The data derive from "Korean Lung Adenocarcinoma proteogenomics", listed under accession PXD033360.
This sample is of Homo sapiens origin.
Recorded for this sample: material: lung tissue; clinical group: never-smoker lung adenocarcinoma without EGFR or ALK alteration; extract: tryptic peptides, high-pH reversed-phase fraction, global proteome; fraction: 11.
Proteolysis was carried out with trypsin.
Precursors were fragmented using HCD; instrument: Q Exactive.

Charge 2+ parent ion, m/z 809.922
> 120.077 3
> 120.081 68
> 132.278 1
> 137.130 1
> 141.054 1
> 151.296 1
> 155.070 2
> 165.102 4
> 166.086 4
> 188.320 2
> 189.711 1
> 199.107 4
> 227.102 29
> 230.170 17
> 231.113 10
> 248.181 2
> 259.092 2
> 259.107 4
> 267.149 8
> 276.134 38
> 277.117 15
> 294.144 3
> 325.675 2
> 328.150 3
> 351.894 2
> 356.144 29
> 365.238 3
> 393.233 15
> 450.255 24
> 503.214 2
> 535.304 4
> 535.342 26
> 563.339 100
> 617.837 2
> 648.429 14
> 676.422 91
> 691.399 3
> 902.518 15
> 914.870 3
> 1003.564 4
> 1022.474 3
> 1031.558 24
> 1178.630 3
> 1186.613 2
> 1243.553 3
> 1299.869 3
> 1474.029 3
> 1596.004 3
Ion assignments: 563.339 = b3+, 676.422 = b4+, 120.081 = immonium F, 276.134 = y2-H2O+, 356.144 = PEE internal, 227.102 = PE internal, 535.342 = a3+, 450.255 = b2+, 1031.558 = b7+, 230.170 = cleaved tag, 393.233 = b1+, 277.117 = y2-NH3+, 902.518 = b6+, 648.429 = a4+, 1003.564 = a7+, 166.086 = y1+, 199.107 = PE-CO internal, 1178.630 = b8+, 294.144 = y2+, 365.238 = a1+, 503.214 = PEEF internal, 259.092 = EE internal
Possible identities: {"(+229.16)-YGLIPEEFFQF": "near certain"}
Modified residues: a TMT 6/10/11-plex tag on the N-terminus; Theoretical neutral mass: 1617.8282 Da; Bonds covered: 9 of 10; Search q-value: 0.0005; Protein match: ATP synthase peripheral stalk subunit b, mitochondrial (ATP5PB, P24539); Species: Homo sapiens; Measured neutral mass: 1617.829 Da